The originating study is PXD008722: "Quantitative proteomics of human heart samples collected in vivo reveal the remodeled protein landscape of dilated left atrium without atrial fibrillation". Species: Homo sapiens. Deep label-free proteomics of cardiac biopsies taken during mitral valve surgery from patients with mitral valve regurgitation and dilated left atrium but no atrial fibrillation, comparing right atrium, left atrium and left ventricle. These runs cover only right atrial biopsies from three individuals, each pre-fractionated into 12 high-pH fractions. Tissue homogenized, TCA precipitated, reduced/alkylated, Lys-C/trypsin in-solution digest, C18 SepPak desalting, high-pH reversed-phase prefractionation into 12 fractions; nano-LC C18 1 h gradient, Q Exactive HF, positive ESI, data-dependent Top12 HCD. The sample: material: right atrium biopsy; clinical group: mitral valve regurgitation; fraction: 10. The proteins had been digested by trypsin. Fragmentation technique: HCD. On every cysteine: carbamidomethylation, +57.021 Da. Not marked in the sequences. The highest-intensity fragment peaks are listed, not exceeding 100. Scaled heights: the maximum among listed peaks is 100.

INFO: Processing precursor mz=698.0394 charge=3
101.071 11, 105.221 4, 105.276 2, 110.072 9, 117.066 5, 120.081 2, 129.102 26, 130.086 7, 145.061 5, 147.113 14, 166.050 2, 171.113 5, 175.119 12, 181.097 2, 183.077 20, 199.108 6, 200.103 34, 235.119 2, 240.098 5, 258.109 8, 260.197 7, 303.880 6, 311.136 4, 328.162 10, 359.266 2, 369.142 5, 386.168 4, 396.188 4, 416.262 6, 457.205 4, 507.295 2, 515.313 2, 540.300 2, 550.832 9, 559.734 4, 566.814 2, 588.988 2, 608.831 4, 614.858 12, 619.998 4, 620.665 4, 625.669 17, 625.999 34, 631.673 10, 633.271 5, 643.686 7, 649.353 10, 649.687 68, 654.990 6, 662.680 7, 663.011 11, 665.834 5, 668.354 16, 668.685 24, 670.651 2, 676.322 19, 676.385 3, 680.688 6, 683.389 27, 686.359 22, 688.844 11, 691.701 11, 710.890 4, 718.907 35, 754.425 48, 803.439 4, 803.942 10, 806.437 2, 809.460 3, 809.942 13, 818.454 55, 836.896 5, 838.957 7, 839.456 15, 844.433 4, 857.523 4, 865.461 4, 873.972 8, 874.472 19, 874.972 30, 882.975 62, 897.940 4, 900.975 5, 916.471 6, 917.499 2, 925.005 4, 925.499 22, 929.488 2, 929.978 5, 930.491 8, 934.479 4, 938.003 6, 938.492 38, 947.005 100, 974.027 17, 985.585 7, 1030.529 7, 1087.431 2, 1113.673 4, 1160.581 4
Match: AQQEQAAHQASLRKEQLR
Match confidence: confident, 99%
Formula: C86H146N32O29; Monoisotopic mass: 2091.0933 Da; Error: +1.4 ppm; Share of listed intensity explained: 51%; Backbone bonds with an ion: 11 of 17; Source protein: Transforming acidic coiled-coil-containing protein 2 (TACC2, O95359); Residues whose order the peaks leave open: A1-Q2, S11-E15, Q16-L17
Peak identities: imm(Q) at 101.071; imm(H) at 110.072; y1 at 175.119; b2-NH3 at 183.077; b2 at 200.103; QE-H2O internal at 240.098; QE internal at 258.109; b3-NH3 at 311.136; b3 at 328.162; QQE internal at 386.168; y3 at 416.262; b4 at 457.205; y8(2+) at 515.313; y9(2+) at 550.832; y15(3+) at 588.988; y10(2+) at 614.858; y16(3+) at 631.673; y11(2+) at 683.389; y12(2+) at 718.907; y13(2+) at 754.425; y14-NH3(2+) at 809.942; y14(2+) at 818.454; y15-H2O(2+) at 873.972; y15-NH3(2+) at 874.472; y15-NH3(2+) 13C at 874.972; y15(2+) at 882.975; y16-H2O(2+) at 938.003; y16-NH3(2+) at 938.492; y16(2+) at 947.005